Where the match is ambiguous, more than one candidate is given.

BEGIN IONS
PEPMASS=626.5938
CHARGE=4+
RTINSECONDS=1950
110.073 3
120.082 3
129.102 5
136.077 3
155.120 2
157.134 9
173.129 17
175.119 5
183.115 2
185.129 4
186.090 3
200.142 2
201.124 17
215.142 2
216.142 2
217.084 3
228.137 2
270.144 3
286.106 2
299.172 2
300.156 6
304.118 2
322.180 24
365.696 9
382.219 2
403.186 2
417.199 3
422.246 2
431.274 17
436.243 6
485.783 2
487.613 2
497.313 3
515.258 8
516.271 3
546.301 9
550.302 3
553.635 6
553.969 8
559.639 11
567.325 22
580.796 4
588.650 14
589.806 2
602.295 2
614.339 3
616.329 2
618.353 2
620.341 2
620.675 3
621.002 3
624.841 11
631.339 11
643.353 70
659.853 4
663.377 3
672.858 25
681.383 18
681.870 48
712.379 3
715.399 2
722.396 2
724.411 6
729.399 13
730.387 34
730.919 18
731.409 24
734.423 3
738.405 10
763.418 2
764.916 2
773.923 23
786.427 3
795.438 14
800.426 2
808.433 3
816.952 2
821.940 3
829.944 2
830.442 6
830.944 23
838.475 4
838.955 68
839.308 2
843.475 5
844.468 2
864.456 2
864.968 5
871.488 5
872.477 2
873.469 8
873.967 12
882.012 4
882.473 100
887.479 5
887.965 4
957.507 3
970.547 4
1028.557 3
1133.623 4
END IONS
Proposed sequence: ALDIHLAHVYQTLANISPDGARK (0.99)
Modifications: none
Monoisotopic mass: 2502.3343 Da
Precursor error: +4.7 ppm
Share of listed intensity explained: 50%
Bonds covered: 18 of 22
Protein match: A-type ATP synthase subunit C (atpC, Q6LYE9)
Residues: 109-131
Precursor neutral mass: 2502.346 Da
Order not shown by the fragments: A1-L2, I4-H5, G20-R22
Peak identities: {"y6": 643.353, "b12++": 681.870, "y7": 730.387, "b12-H2O++": 672.858, "y6++": 322.180, "b14++": 773.923, "b15++": 830.944, "IS internal": 201.124, "y4": 431.274, "IS-CO internal": 173.129, "b13-H2O++": 729.399, "b11++": 631.339, "b13++": 738.405, "y7++": 365.696, "a2": 157.134, "y5": 546.301, "b8++": 436.243, "b3": 300.156, "b16++": 887.479, "b8": 871.488, "y1-H2O": 129.102, "y8": 843.475, "b2": 185.129, "b10": 1133.623, "b9": 970.547, "b15-H2O++": 821.940, "y15-NH3++": 808.433, "b7": 734.423, "b17+++": 621.002, "b22+++": 786.427, "Y immonium": 136.077, "H immonium": 110.073, "b5": 550.302, "y7-H2O": 712.379, "b6": 663.377, "y10": 1028.557, "y9": 957.507, "NI internal": 228.137, "b9++": 485.783, "IS-H2O internal": 183.115, "y15++": 816.952, "b14-H2O++": 764.916, "y4++": 216.142, "LAN internal": 299.172}

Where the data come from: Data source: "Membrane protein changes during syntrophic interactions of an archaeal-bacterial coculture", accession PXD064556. Species listed for the study: Nitratidesulfovibrio vulgaris str. Hildenborough and Methanococcus maripaludis S2. Conditions of this sample: treatment: monoculture; material: whole cells; medium: CCMA medium, anaerobic, 37 °C; time: stationary phase. Peptides were produced with trypsin as the protease. The mass spectrometer used was Orbitrap Exploris 480, with HCD as the fragmentation method.